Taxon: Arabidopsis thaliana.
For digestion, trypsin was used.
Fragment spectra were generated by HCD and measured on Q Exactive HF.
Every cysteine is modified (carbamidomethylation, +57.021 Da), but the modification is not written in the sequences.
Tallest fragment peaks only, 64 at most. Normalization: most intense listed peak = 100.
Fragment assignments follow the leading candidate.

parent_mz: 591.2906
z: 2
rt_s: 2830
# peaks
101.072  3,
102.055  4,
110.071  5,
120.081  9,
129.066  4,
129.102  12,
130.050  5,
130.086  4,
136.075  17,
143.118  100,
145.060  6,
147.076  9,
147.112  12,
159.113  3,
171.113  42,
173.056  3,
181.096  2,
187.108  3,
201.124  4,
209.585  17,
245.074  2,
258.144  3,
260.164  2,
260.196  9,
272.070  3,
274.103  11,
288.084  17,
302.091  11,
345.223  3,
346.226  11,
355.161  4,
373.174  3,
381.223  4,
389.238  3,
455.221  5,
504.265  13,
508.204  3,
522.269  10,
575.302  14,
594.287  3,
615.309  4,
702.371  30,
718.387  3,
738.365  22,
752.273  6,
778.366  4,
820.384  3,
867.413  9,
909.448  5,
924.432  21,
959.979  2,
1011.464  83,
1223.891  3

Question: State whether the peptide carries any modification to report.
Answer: Modifications to report: none.

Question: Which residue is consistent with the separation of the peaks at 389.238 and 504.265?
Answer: For a gap of 115.027, the match is aspartate (D), with residue mass 115.027.

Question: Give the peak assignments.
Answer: 147.11 (y1), 260.20 (y2), 389.24 (y3), 504.27 (y4), 575.30 (y5), 738.37 (y6), 867.41 (y7), 924.43 (y8), 1011.46 (y9), 171.11 (b2), 258.14 (b3), 129.10 (y1-H2O), 130.09 (y1-NH3), 143.12 (a2), 145.06 (internal SG), 159.11 (internal VS-CO), 187.11 (internal VS), 245.07 (internal DE), 274.10 (internal SGE), 373.17 (internal VSGE), 102.06 (imm(E)), 136.08 (imm(Y))

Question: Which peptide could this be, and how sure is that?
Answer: AVSGEYADELK
Assignment confidence: 99%
Alternative assignments: none found

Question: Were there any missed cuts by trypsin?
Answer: Zero.

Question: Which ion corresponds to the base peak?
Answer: m/z 143.118 is due to a2, that is, the first 2 residues (AV), charge 1+, minus CO.

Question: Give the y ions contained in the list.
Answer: y1, y2, y3, y4, y5, y6, y7, y8 and y9.

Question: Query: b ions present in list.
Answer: b2 and b3.